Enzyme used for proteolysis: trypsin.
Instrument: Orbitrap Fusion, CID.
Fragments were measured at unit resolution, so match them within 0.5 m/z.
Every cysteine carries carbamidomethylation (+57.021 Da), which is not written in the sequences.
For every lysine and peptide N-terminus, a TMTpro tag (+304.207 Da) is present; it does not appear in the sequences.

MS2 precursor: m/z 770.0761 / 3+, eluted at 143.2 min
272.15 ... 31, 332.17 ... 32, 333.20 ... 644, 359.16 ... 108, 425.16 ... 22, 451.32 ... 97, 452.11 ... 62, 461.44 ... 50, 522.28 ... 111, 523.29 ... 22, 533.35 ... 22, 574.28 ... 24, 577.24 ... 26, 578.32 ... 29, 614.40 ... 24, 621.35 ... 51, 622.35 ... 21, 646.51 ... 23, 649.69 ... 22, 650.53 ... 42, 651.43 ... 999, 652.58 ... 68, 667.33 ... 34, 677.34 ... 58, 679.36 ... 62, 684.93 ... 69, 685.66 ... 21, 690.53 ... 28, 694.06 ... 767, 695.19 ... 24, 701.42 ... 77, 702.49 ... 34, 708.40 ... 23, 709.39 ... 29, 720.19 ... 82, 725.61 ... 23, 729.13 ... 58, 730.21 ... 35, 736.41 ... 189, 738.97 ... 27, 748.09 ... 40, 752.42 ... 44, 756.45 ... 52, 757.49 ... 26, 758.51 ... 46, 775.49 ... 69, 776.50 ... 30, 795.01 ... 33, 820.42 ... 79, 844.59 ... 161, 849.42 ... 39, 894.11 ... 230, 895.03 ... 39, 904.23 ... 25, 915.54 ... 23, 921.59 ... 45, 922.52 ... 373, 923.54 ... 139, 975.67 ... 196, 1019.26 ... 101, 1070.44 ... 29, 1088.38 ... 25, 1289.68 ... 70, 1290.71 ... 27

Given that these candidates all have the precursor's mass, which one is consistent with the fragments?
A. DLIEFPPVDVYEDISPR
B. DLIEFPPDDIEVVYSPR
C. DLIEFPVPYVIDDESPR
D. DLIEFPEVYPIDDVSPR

DLIEFPPDDIEVVYSPR, choice B. Matched ions (b and y): 9 for A, 14 for B, 9 for C and 9 for D.

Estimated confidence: 99%
Labelled peaks: 272.15 is y2+, 359.16 is y3+, 522.28 is y4+, 621.35 is y5+, 849.42 is y7+, 1289.68 is y11+, 694.06 is y12++, 533.35 is b2+, 646.51 is b3+, 775.49 is b4+, 922.52 is b5+, 795.01 is b11++, 844.59 is b12++, 894.11 is b13++, 975.67 is b14++, 1019.26 is b15++, 523.29 is y4+ M+1, 622.35 is y5+ M+1, 776.50 is b4+ M+1, 923.54 is b5+ M+1, 1290.71 is y11+ M+1